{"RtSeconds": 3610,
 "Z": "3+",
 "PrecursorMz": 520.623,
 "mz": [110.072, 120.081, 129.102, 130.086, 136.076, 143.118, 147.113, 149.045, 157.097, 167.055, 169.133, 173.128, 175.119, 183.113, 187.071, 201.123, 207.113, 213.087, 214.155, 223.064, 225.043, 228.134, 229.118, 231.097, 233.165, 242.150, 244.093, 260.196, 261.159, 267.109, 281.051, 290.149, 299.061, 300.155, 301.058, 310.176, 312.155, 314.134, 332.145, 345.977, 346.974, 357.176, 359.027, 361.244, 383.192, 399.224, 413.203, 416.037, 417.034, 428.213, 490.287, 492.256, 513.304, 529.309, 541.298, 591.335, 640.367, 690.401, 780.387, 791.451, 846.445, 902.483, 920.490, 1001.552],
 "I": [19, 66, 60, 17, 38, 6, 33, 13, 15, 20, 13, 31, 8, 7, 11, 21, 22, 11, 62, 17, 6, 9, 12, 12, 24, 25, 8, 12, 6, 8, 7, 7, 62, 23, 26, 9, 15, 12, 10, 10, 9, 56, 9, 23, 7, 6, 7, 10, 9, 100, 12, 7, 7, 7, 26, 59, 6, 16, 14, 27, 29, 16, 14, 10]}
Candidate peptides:
1. (cam)-ALDALVETVTETLK | 0.75
Annotated peaks: 129.102: y1-H2O, 130.086: y1-NH3, 147.113: y1, 173.128: int TV-CO, 183.113: int TV-H2O, 187.071: int DA, 201.123: int TV, 213.087: int ET-H2O, 214.155: a2, 229.118: int LD, 231.097: int ET, 242.150: b2, 260.196: y2, 300.155: int LDA, 314.134: int TET-H2O, 332.145: int TET, 357.176: b3, 361.244: y3, 399.224: int DALV, 428.213: b4, 490.287: y4, 513.304: a5, 541.298: b5, 591.335: y5, 640.367: b6, 690.401: y6, 791.451: y7, 902.483: y8-H2O, 920.490: y8, 1001.552: y9-H2O

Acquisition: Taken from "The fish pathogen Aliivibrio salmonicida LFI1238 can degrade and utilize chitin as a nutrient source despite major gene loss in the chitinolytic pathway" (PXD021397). Sample organism: Aliivibrio salmonicida LFI1238. Recorded for this sample: strain: LFI1238; medium: minimal medium with 1% beta-chitin as sole carbon source; time: mid-exponential phase. For digestion, trypsin was used. Instrument: Q Exactive; fragmentation: HCD.